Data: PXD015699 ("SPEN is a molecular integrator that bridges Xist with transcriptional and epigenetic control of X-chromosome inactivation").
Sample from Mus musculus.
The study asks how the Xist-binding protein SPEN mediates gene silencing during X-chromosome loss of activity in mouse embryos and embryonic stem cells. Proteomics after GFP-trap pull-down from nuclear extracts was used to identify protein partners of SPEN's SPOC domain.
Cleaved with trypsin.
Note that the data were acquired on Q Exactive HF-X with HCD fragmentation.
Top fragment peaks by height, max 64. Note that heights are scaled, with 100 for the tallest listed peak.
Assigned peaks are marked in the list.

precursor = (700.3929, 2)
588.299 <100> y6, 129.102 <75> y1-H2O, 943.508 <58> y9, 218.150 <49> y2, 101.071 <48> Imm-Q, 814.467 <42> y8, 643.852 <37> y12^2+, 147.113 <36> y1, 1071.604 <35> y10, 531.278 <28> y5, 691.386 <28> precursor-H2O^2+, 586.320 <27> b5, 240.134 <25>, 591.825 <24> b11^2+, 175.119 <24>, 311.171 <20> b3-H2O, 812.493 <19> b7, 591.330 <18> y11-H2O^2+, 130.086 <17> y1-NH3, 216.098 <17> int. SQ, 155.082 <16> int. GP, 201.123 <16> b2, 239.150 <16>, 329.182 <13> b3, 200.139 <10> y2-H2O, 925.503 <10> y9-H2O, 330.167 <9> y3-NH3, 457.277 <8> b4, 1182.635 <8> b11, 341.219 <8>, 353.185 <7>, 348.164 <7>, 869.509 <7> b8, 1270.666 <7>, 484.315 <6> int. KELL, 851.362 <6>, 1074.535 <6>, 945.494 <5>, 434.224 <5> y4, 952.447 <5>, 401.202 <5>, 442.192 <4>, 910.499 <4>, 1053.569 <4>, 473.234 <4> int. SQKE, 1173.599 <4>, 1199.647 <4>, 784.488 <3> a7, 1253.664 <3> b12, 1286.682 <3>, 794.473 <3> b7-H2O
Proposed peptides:
1. LSQKELLGPSEAK [very high]
Molecular formula: C61H106N16O21
Calculated mass: 1398.7718 Da
Mass error: -0.4 ppm
Intensity explained: 85%
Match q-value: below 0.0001
Protein's organism: Mus musculus